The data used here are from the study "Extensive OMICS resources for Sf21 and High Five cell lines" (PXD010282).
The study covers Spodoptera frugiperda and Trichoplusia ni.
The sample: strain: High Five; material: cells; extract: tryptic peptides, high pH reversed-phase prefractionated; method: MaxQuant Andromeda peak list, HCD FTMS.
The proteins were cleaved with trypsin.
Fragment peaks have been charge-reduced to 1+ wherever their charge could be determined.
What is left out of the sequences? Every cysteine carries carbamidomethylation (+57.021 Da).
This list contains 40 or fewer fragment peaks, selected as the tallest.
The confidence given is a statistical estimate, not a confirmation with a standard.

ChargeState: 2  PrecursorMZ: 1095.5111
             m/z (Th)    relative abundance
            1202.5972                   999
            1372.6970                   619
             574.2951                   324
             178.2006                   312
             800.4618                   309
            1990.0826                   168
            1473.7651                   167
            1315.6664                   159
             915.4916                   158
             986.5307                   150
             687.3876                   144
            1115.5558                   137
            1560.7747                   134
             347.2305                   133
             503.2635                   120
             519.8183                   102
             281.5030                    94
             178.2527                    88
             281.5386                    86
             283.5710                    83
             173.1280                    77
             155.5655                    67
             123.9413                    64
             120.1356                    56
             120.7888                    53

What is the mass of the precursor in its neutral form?
2189.008 Da, i.e. (m/z − 1.00728) × 2.

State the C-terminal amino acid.
R, arginine.

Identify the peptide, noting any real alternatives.
AVDDNDSTGISEADLLAAQER (99%)

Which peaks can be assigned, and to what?
ion	m/z
y4+	503.2635
y5+	574.2951
y6+	687.3876
y7+	800.4618
y8+	915.4916
y9+	986.5307
y10+	1115.5558
y11+	1202.5972
y12+	1315.6664
y13+	1372.6970
y14+	1473.7651
y15+	1560.7747